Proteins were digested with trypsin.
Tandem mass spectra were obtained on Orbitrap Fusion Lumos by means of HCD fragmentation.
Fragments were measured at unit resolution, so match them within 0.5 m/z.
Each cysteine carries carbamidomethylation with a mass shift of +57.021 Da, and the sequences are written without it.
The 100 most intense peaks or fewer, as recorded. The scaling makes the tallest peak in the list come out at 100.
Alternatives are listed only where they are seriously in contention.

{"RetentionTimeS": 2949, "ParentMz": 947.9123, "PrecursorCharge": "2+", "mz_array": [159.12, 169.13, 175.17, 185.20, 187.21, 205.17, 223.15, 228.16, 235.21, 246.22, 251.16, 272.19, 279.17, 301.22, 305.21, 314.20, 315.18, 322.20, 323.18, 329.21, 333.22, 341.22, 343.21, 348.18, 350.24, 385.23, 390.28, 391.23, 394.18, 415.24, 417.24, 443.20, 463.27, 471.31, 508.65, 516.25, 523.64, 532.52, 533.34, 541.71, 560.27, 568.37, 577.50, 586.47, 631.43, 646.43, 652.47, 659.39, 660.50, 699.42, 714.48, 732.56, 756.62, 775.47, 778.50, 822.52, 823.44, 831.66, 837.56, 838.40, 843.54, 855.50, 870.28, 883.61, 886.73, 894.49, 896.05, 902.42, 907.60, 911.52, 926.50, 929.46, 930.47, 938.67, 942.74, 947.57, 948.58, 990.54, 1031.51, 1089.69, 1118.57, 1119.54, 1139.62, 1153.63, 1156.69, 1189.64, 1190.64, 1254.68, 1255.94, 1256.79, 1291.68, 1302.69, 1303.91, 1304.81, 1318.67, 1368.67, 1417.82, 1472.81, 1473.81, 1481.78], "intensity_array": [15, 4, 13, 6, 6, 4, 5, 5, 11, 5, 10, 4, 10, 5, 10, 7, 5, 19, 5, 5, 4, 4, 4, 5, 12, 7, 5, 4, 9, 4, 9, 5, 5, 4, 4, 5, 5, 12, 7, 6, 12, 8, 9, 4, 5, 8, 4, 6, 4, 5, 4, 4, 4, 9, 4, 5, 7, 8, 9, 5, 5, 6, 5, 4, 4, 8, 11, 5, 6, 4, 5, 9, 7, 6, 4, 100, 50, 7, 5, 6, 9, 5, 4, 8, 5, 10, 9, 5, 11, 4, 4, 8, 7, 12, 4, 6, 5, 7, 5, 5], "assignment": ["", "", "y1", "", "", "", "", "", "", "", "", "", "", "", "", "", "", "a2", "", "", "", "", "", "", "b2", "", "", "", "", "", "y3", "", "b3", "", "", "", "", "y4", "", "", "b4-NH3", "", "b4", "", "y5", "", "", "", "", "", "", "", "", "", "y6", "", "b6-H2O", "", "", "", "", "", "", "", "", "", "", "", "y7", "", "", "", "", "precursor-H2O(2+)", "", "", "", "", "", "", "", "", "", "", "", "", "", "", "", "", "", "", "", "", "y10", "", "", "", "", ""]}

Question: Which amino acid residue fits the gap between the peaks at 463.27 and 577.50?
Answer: The gap comes to 114.23. The residue that fits is asparagine (N), residue mass 114.04.

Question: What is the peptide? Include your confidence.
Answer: WYLNTYM(+15.99)EM(+15.99)VDNQR
Confidence: high

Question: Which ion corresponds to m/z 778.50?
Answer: m/z 778.50 is y6: the last 6 residues (MVDNQR), charge 1+.